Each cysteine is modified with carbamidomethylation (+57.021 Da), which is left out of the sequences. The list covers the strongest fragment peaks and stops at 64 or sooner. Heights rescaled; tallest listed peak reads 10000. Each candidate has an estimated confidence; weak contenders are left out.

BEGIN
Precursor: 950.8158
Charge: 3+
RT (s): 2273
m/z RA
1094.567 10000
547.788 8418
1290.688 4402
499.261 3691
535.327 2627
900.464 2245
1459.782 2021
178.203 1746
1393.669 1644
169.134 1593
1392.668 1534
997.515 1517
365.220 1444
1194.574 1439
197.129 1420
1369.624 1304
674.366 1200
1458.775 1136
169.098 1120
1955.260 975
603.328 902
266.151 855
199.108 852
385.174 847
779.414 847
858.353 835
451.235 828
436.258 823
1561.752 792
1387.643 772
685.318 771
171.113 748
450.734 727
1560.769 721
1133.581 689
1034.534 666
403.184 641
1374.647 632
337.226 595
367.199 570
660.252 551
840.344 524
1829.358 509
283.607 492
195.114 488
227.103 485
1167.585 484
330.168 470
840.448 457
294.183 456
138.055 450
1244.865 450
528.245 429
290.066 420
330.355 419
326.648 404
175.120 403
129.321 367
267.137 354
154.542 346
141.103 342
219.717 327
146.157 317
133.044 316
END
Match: VPPLQPM[Oxidation]GPTCPTPAPVPPPEAPSPFR (0.98)
Modified residues: oxidation on M7 | Elemental formula: C130H200N32O36S2 | Error: +0.4 ppm | Intensity explained: 75% | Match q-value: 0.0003 | Observed mass: 2849.426 Da | Residues whose order the peaks leave open: V1-P2, L4-Q5, P6-M7, G8-T10, P12-T13, P14-A15, P16-V17, P20-E21, P23-F26
Identified fragments:
m/z 133.044: imm C(cam)
m/z 141.103: int PA-CO
m/z 169.098: int PA
m/z 169.134: a2
m/z 171.113: int PT-CO
m/z 175.120: y1
m/z 195.114: int PP
m/z 197.129: b2
m/z 199.108: int PT
m/z 227.103: int PE
m/z 266.151: int PAP
m/z 294.183: b3
m/z 365.220: int PAPV
m/z 367.199: int PTPA
m/z 385.174: int EAPS
m/z 436.258: int PPLQ
m/z 450.734: y8++
m/z 451.235: y8++ isotope
m/z 499.261: y9++
m/z 535.327: b5
m/z 547.788: y10++
m/z 603.328: y5
m/z 660.252: int PM[Oxidation]GPTC
m/z 674.366: y6
m/z 779.414: b7
m/z 900.464: y8
m/z 997.515: y9
m/z 1034.534: b10
m/z 1094.567: y10
m/z 1194.574: b11
m/z 1290.688: y12
m/z 1392.668: b13
m/z 1393.669: b13 isotope
m/z 1458.775: y14
m/z 1560.769: b15

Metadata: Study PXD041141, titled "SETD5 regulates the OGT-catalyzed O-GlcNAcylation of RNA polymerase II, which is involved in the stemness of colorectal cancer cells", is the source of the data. Organism: Homo sapiens. The sample: material: cells; genotype: overexpression of Flag-tagged SETD5 and OGT; treatment: Thiamet-G (OGA inhibitor); extract: anti-FLAG immunoprecipitation, SETD5 gel band in-gel tryptic digest. Enzymatic digestion was performed using trypsin. How were the spectra acquired? On Orbitrap Fusion Lumos, using HCD.